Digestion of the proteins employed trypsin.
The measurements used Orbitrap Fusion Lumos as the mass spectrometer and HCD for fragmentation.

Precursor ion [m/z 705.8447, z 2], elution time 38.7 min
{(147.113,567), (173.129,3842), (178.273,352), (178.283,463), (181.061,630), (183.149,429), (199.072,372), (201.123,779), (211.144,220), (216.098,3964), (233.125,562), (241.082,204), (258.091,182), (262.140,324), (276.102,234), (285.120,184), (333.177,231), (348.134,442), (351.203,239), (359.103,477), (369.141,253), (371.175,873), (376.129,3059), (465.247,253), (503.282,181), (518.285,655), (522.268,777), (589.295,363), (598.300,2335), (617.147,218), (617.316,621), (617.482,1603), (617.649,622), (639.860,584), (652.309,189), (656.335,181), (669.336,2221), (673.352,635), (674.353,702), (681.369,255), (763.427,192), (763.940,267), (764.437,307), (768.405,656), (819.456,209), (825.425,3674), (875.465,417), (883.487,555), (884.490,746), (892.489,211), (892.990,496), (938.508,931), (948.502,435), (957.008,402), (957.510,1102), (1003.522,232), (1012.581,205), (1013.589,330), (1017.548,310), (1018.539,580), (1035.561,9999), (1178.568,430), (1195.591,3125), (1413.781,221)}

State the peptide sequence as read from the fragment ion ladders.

The precursor ion at m/z 705.8447 carries charge 2+, so its neutral mass is 1409.675 Da.

y fragments, read from the C-terminus, starting with one water and one proton (19.018):
y1 147.113: +128.095 = K
y3 351.203: +204.090 = a gap, perhaps F + G
y4 465.247: +114.044 = N
y5 522.268: +57.021 = G
y6 669.336: +147.068 = F
y7 768.405: +99.069 = V
y8 825.425: +57.020 = G
y9 938.508: +113.083 = L/I
y10 1035.561: +97.053 = P
y11 1195.591: +160.030 = C(+57.02)
Between the last y ion and the whole peptide (MH+): 215.09 = a gap, perhaps N + T, or Q + S

In the b series, reading runs from the N-terminus and begins at a proton (1.007):
b2 216.098: +215.091 = a gap, perhaps N + T, or Q + S
b3 376.129: +160.031 = C(+57.02)

Partial sequence: <gap 215.091>C(cam)PLGVFGN<gap 204.090>K. L is written for L/I.

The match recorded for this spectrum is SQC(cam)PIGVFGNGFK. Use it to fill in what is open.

- SQ: calculated 215.091, observed 215.091
- GF: calculated 204.090, observed 204.090
Total: 1409.676 Da calculated, 1409.675 Da from the precursor.

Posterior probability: 99%
Identified fragments:
m/z 147.113: y1
m/z 351.203: y3
m/z 465.247: y4
m/z 522.268: y5
m/z 669.336: y6
m/z 768.405: y7
m/z 825.425: y8
m/z 938.508: y9
m/z 1035.561: y10
m/z 518.285: y10^2+
m/z 1195.591: y11
m/z 598.300: y11^2+
m/z 216.098: b2
m/z 376.129: b3
m/z 652.309: y6-NH3
m/z 1018.539: y10-NH3
m/z 1178.568: y11-NH3
m/z 199.072: b2-NH3
m/z 359.103: b3-NH3
m/z 348.134: a3
m/z 183.149: int PI-CO
m/z 211.144: int PI
m/z 258.091: int C(cam)P
m/z 371.175: int C(cam)PI
Probable co-eluting peptide: SGMMQC(cam)VIAVADK [z=2] - y2 262.140, b3 276.102, y3 333.177, y5 503.282, y8 875.465, y9 1003.522